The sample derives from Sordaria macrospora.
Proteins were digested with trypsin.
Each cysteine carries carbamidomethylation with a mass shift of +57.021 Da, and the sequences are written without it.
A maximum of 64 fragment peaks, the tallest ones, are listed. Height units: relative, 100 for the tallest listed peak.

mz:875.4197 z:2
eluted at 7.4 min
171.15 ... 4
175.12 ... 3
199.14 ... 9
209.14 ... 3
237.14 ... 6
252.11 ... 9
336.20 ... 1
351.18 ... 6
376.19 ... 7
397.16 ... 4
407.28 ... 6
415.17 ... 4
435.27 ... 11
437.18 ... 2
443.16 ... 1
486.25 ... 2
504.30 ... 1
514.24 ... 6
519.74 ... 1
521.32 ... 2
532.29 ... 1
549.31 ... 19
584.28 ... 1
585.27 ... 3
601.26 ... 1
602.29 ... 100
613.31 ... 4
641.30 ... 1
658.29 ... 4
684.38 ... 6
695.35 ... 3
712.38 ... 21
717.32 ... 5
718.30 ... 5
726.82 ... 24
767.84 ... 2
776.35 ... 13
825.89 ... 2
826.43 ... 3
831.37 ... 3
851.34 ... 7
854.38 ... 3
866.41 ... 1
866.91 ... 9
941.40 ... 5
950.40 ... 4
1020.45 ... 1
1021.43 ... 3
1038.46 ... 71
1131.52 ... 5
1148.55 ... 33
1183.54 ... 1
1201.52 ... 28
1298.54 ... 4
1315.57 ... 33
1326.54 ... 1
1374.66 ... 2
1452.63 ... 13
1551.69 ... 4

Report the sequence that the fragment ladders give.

Precursor m/z 875.4197 at 2+ works out to 1748.825 Da neutral mass.

y-ion series, C-terminus onward, starting at 19.018 (water plus a proton):
y1 175.12: +156.10 = R
y3 376.19: +201.07 = possibly N + S
y5 602.29: +226.10 = possibly E + P
y6 717.32: +115.03 = D
y7 854.38: +137.06 = H
y8 941.40: +87.02 = S
y9 1038.46: +97.06 = P
y10 1201.52: +163.06 = Y
y11 1315.57: +114.05 = N
y12 1452.63: +137.06 = H
y13 1551.69: +99.06 = V
Step from the final y ion to the whole peptide (MH+): 198.14 = a mass that would fit V + V

b ladder as read from the N-terminus, with a proton (1.007) as the base:
b2 199.14: +198.13 = a mass that would fit V + V
b4 435.27: +236.13 = possibly H + V
b5 549.31: +114.04 = N
b6 712.38: +163.07 = Y
b(n) 1148.55: +436.17 = an unassigned stretch
b(n) 1374.66: +226.11 = possibly E + P
Delta mass, final b ion to full peptide (MH+ minus water): 357.16 = an unassigned stretch

Sequence with mass gaps: [198.13]VHNYPSHD[226.11][201.07]R.

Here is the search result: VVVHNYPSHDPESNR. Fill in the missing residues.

The gap of 198.13 is VV, calculated 198.137.
The gap of 226.11 is PE, calculated 226.095.
The gap of 201.07 is SN, calculated 201.075.
The peptide's calculated mass is 1748.823 Da.

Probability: 99%
Fragment ions: a2 (171.15), y1 (175.12), b2 (199.14), int. VH-28 (209.14), int. VH (237.14), int. HN (252.11), int. VVH (336.20), int. VHN (351.18), y3 (376.19), a4 (407.28), int. HNY (415.17), b4 (435.27), int. PSHD (437.18), int. VHNY (514.24), y9^2+ (519.74), a5 (521.32), b5-17 (532.29), b5 (549.31), y5-18 (584.28), y5-17 (585.27), y10^2+ (601.26), y5 (602.29), y11^2+ (658.29), a6 (684.38), b6-17 (695.35), b6 (712.38), y6 (717.32), y12-17^2+ (718.30), y12^2+ (726.82), y13-17^2+ (767.84), y13^2+ (776.35), y14^2+ (825.89), y7 (854.38), prec-18^2+ (866.41), prec-17^2+ (866.91), y8 (941.40), y9-18 (1020.45), y9-17 (1021.43), y9 (1038.46), b10-17 (1131.52), b10 (1148.55), y10 (1201.52), y11-17 (1298.54), y11 (1315.57), b12 (1374.66), y12 (1452.63), y13 (1551.69)